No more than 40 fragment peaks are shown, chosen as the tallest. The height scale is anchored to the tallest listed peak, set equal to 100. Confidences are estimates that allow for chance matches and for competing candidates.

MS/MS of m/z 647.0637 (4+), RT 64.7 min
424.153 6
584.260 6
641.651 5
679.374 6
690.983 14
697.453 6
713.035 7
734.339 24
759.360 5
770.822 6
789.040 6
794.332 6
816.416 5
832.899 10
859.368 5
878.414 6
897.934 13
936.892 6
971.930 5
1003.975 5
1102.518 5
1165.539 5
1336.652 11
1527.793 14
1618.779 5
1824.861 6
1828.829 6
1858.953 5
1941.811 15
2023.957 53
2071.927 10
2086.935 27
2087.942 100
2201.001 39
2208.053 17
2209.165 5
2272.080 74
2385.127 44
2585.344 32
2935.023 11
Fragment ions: 424.15 FM(+15.99)E internal; 679.37 y5; 734.34 y17+++; 759.36 b13-H2O++; 832.90 b14++; 1165.54 y9; 2087.94 y16; 2201.00 y17; 2208.05 y18-CH4SO; 2272.08 y18; 2385.13 y19
Suggested sequence: EAIAIFM(+15.99)EHSFKDENQEFQKK
Confidence in the match: probable, 90%
Molecular formula: C115H173N29O37S
Theoretical neutral mass: 2584.2268 Da
Share of listed intensity explained: 52%
Bonds covered: 7 of 20
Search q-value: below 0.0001
Protein match: Guanylate-binding protein 6 (GBP6, Q6ZN66)
Location: 362-382
Order not shown by the fragments: E1-A2, F6-K12, D13-E14, N15-Q16, E17-K21

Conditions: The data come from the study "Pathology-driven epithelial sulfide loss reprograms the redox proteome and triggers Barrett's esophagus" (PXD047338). Taxonomy: Homo sapiens. Sample details: material: esophageal biopsy. Digested with trypsin. The data come from timsTOF Pro 2.